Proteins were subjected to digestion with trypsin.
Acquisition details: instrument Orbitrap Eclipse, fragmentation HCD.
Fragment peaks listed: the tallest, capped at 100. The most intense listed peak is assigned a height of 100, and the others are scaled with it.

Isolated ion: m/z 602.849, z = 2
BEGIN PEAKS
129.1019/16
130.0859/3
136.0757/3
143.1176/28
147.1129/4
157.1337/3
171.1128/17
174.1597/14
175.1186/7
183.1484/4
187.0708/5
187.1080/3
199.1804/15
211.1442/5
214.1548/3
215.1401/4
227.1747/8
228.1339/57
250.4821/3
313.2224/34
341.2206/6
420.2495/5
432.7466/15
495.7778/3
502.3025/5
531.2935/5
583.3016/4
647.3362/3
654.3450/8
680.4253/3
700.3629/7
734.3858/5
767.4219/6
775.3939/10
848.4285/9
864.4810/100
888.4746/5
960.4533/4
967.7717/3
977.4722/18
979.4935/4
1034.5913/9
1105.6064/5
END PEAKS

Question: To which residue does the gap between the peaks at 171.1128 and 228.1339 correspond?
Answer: Observed 57.0211, residue mass 57.0215, matched to glycine (G).

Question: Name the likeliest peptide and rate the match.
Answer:
* VAGIPLAYSSVK - 0.99

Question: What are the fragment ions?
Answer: 129.1019 = y1-H2O, 130.0859 = y1-NH3, 136.0757 = immonium Y, 143.1176 = a2, 147.1129 = y1, 171.1128 = b2, 183.1484 = internal-IP-CO, 187.1080 = internal-SV, 211.1442 = internal-IP, 228.1339 = b3, 313.2224 = a4, 341.2206 = b4, 420.2495 = y4, 432.7466 = y8^2, 583.3016 = y5, 654.3450 = y6, 767.4219 = y7, 864.4810 = y8, 1034.5913 = y10, 1105.6064 = y11

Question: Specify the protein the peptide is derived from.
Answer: ADP-ribosylhydrolase ARH3 (Adprs, A0A8C2N2N6), residues 162 to 173; number of other genes with the same peptide: 1.